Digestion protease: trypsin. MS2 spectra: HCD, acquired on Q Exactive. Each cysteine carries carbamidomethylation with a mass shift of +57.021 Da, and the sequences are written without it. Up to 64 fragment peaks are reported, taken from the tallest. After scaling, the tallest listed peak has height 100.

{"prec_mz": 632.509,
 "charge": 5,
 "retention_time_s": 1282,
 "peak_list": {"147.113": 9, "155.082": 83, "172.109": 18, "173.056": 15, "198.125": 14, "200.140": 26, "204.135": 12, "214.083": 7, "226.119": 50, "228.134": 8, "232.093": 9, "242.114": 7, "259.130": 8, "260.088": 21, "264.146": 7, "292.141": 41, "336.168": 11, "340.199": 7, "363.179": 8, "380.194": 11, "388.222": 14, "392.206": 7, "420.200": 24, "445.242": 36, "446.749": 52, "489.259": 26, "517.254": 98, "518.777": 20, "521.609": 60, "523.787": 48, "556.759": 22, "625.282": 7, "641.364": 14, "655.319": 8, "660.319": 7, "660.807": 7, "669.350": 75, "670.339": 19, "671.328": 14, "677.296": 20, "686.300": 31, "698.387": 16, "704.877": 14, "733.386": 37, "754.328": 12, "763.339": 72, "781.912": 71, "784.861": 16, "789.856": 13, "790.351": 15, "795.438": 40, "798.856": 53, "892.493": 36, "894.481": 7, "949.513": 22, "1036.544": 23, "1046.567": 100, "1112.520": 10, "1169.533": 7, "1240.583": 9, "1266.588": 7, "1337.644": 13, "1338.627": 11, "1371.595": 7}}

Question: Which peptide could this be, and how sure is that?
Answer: DGSPGGKGDRGENGSPGAPGAPGHPGPPGPVGPSGK (99%)

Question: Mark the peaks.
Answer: y1 147.11; int. PG 155.08; b2 173.06; y2 204.14; int. PGA 226.12; a3 232.09; int. GSP 242.11; b3 260.09; y6-NH3(2+) 264.15; int. PGH 292.14; int. PGGK 340.20; int. APGH 363.18; int. PGAPG 380.19; y4 388.22; y5 445.24; y10(2+) 446.75; y17(3+) 489.26; int. PGAPGH 517.25; y18(3+) 521.61; y12(2+) 523.79; y7 641.36; y15(2+) 669.35; b15-H2O(2+) 677.30; b15(2+) 686.30; y8 698.39; y16(2+) 704.88; y17(2+) 733.39; b17-H2O(2+) 754.33; b17(2+) 763.34; y18(2+) 781.91; b18-H2O(2+) 789.86; b18-NH3(2+) 790.35; y9 795.44; b18(2+) 798.86; y10 892.49; y11 949.51; y12 1046.57; b15 1371.60

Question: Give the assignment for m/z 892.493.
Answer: m/z 892.493 = y10; the last 10 residues (PPGPVGPSGK), charge 1+.

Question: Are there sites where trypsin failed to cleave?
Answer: 2 altogether: after K7 and R10.